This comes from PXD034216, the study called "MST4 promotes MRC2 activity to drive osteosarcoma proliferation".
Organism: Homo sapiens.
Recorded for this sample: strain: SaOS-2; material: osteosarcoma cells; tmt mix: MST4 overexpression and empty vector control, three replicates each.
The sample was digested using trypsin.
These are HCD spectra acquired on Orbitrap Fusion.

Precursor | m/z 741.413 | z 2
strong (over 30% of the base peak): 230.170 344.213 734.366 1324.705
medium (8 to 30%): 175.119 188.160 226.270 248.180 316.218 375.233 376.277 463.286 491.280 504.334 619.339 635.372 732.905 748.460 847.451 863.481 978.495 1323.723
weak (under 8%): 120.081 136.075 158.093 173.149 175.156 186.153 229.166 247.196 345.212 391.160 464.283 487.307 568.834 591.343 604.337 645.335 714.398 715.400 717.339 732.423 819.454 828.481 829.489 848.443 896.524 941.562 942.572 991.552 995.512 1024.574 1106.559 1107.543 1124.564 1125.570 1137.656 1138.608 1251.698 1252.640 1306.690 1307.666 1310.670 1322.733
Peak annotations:
- immonium F, 120.08
- whole tag, 230.17
- a1, 316.22
- b1, 344.21
- y1, 376.28
- int(FQD), 391.16
- a2, 463.29
- y2-NH3, 487.31
- b2, 491.28
- y2, 504.33
- a3, 591.34
- b3, 619.34
- y3, 635.37
- b4-NH3, 717.34
- p-NH3++, 732.91
- b4, 734.37
- y4, 748.46
- a5, 819.45
- b5, 847.45
- y5, 863.48
- b6, 978.50
- y6, 991.55
- b7, 1106.56
- y7, 1138.61
Candidate: [TMT6plex]-NFQDIMQK[TMT6plex] - 99%
PTMs: a TMT 6/10/11-plex tag on the N-terminus and a TMT 6/10/11-plex tag on K8 | Formula: C60[13C]8H110N14[15N]2O18S | Share of listed intensity explained: 60% | Backbone bonds with an ion: 7 of 7 | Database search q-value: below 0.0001 | Taxon: Homo sapiens | Measured neutral mass: 1480.811 Da